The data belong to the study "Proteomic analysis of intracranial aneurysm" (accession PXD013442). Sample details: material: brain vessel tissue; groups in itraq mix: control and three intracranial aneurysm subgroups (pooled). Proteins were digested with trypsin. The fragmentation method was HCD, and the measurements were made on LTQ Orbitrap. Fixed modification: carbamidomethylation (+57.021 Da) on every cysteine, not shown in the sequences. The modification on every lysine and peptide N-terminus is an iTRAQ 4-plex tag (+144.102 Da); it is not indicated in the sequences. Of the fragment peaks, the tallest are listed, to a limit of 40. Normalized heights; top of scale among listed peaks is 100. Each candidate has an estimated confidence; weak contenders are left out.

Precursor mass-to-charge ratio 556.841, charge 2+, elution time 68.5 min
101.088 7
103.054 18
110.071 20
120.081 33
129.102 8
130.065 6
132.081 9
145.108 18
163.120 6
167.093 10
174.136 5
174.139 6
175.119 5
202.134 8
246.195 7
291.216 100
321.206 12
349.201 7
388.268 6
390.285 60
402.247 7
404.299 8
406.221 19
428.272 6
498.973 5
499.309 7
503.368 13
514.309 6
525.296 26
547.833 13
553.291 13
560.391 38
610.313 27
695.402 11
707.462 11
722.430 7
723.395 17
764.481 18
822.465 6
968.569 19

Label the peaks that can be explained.
291.216 y1, 390.285 y2, 503.368 y3, 560.391 y4, 707.462 y5, 764.481 y6, 202.134 b1, 349.201 b2, 406.221 b3, 553.291 b4, 610.313 b5, 723.395 b6, 822.465 b7, 174.136 a1, 321.206 a2, 525.296 a4, 695.402 a6, 547.833 precursor-H2O(2+), 120.081 imm(F), 145.108 cleaved tag

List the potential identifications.
GFGFGLVK
Probability: 99%
Other contenders: none